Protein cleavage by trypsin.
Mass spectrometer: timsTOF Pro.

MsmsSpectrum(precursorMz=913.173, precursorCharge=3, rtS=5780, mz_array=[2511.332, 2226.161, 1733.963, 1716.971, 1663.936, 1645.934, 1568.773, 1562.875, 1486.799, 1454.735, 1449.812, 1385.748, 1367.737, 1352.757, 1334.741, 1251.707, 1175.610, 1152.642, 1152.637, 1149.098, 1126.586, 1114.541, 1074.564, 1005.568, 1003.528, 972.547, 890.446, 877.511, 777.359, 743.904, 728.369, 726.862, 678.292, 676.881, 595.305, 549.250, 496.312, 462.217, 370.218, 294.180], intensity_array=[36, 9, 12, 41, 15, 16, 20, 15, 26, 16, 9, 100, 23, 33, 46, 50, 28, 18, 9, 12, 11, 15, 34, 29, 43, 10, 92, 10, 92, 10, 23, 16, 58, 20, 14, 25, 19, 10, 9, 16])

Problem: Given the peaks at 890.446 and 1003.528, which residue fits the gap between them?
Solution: Gap of 113.082 observed, consistent with residue mass 113.084 for leucine or isoleucine (L/I).

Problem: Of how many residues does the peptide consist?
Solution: It has 25 residues.

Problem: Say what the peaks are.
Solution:
462.217 y4
549.250 y5 +S
678.292 y6 +E
777.359 y7 +V
890.446 y8 +L
1003.528 y9 +L
1074.564 y10 +A
1175.610 y11 +T
1385.748 y13 +PL
1486.799 y14 +T
743.904 y14++
2226.161 y20
1149.098 y21++ +A
2511.332 y23 +TL
877.511 b8
1005.568 b9 +Q
1152.642 b10 +F
1251.707 b11 +V
1352.757 b12 +T
676.881 b12++
1449.812 b13 +P
1562.875 b14 +L
1663.936 b15 +T
1367.737 y13-H2O
1334.741 b12-H2O
1645.934 b15-H2O
1716.971 b16-H2O
496.312 int PLTAL

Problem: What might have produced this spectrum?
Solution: ILTLAVEHQFVTPLTALLVESEEGK
ID confidence: confident, 99%

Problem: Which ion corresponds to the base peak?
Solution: At m/z 1385.748 the ion is y13, which denotes the last 13 residues (PLTALLVESEEGK), charge 1+.

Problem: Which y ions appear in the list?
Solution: y4, y5, y6, y7, y8, y9, y10, y11, y13, y14, y20, y21 and y23.